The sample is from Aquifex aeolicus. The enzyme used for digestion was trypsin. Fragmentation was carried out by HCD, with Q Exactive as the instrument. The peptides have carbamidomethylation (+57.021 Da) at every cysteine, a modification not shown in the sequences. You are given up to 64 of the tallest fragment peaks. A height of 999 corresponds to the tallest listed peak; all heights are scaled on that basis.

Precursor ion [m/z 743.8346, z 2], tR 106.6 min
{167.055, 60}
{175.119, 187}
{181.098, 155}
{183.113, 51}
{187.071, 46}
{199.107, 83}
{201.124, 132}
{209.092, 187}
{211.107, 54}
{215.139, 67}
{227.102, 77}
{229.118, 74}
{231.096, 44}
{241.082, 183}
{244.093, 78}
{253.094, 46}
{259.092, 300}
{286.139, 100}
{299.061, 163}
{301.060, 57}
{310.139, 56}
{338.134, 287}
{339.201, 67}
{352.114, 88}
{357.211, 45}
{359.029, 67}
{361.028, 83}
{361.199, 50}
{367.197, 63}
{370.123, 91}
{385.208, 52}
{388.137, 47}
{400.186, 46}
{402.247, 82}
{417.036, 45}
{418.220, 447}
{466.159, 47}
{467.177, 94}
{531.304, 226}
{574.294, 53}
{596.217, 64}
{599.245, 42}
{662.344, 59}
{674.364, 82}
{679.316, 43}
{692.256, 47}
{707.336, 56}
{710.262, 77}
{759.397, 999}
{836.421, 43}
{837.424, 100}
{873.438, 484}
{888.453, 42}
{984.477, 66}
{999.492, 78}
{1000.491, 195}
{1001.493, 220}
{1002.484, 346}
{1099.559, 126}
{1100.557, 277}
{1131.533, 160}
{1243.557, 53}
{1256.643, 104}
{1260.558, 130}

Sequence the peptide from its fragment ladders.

Precursor (2+) at m/z 743.8346: neutral mass 1485.655 Da.

y ladder, read from the C-terminal end, beginning with water plus a proton (19.018):
y1 175.119: +156.101 = R
y2 361.199: +186.080 = W
y3 418.220: +57.021 = G
y4 531.304: +113.084 = L/I
y5 662.344: +131.040 = M
y6 759.397: +97.053 = P
y7 873.438: +114.041 = N
y8 1002.484: +129.046 = E
y9 1131.533: +129.049 = E
y10 1260.558: +129.025 = E
Gap between the last y ion and the whole peptide (MH+): 226.10 = possibly E + P

That gives <226.10>EEENPMLGWR; these steps do not settle the rest. L = Leu or Ile.

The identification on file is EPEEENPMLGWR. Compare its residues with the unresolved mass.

226.10: EP, 226.095 by calculation
The peptide's calculated mass is 1485.656 Da.

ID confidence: confident
Ion assignments: y_1 = 175.12, a_2 = 199.11, b_2-H2O = 209.09, b_2 = 227.10, EE-CO internal = 231.10, EE-H2O internal = 241.08, EN internal = 244.09, EE internal = 259.09, b_3-H2O = 338.13, y_2 = 361.20, EEE-H2O internal = 370.12, EEE internal = 388.14, y_3 = 418.22, b_4-H2O = 467.18, y_4 = 531.30, b_5-H2O = 596.22, y_5 = 662.34, y_11 2+ = 679.32, b_6-H2O = 710.26, y_6 = 759.40, y_7 = 873.44, y_8-H2O = 984.48, y_8 = 1002.48, y_9 = 1131.53, y_10 = 1260.56